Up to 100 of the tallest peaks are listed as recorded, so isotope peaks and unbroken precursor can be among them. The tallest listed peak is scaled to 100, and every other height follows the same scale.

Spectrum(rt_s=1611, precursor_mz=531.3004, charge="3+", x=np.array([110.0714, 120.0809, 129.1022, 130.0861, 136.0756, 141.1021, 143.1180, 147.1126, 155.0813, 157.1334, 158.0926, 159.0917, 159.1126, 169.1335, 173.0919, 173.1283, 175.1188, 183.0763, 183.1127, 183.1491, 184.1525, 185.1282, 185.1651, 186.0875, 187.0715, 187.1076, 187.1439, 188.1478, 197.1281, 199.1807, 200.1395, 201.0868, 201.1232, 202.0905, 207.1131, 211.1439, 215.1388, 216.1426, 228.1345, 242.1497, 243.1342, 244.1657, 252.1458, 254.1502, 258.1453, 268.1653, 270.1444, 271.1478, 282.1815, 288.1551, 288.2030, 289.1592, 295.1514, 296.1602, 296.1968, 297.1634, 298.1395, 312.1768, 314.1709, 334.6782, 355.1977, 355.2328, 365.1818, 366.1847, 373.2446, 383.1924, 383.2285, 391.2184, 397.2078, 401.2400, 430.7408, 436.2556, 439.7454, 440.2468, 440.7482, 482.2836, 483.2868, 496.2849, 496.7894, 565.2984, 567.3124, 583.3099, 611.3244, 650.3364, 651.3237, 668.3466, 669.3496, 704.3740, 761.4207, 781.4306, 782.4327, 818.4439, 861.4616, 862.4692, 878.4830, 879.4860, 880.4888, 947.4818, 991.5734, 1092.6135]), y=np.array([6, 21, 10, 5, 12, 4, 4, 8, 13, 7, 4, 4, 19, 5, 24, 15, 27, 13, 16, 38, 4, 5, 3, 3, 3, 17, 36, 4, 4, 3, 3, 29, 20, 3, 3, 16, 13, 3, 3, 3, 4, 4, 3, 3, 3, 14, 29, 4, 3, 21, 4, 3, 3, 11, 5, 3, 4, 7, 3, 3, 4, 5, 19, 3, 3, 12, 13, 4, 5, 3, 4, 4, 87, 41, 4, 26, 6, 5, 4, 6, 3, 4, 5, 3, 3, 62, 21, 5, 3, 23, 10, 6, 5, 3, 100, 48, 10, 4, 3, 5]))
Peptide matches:
1) EALSVTIPLGEGIHR - very high
Modifications: none | Chemical formula: C70H118N20O22 | Calculated monoisotopic mass: 1590.8730 Da | Share of listed intensity explained: 81% | Bond coverage: 11 of 14 | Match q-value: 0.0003 | Measured neutral mass: 1590.879 Da
Labelled peaks: imm. H = 110.0714; internal AL-CO = 157.1334; y1-NH3+ = 158.0926; internal SV-CO = 159.1126; a2+ = 173.0919; internal LS-CO = 173.1283; y1+ = 175.1188; b2-H2O+ = 183.0763; internal LS-H2O = 183.1127; internal IP-CO = 183.1491; internal IP-CO isotope = 184.1525; internal AL = 185.1282; internal GE = 187.0715; internal SV = 187.1076; internal TI-CO = 187.1439; internal TI-CO isotope = 188.1478; internal TI-H2O = 197.1281; b2+ = 201.0868; internal LS = 201.1232; b2+ isotope = 202.0905; internal IP = 211.1439; internal TI = 215.1388; internal TI isotope = 216.1426; internal PLG = 268.1653; internal SVT-H2O = 270.1444; internal SVT-H2O isotope = 271.1478; internal SVT = 288.1551; internal SVT isotope = 289.1592; y2-NH3+ = 295.1514; b3-H2O+ = 296.1602; b3-H2O+ isotope = 297.1634; y2+ = 312.1768; b3+ = 314.1709; y6++ = 334.6782; b4-H2O+ = 383.1924; y7++ = 391.2184; internal PLGE = 397.2078; internal LSVT = 401.2400; y8-H2O++ = 430.7408; y8++ = 439.7454; y8++ isotope = 440.2468; y8++ 2nd isotope = 440.7482; y4+ = 482.2836; y4+ isotope = 483.2868; y9++ = 496.2849; y9++ isotope = 496.7894; internal PLGEGI = 567.3124; b6-H2O+ = 583.3099; y5+ = 611.3244; y6-H2O+ = 650.3364; y6-NH3+ = 651.3237; y6+ = 668.3466; y6+ isotope = 669.3496; y7+ = 781.4306; y7+ isotope = 782.4327; y8-NH3+ = 861.4616; y8-NH3+ isotope = 862.4692; y8+ = 878.4830; y8+ isotope = 879.4860; y8+ 2nd isotope = 880.4888; y9+ = 991.5734; y10+ = 1092.6135

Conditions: Proteins were digested with trypsin. Spectra were recorded on Q Exactive using HCD fragmentation.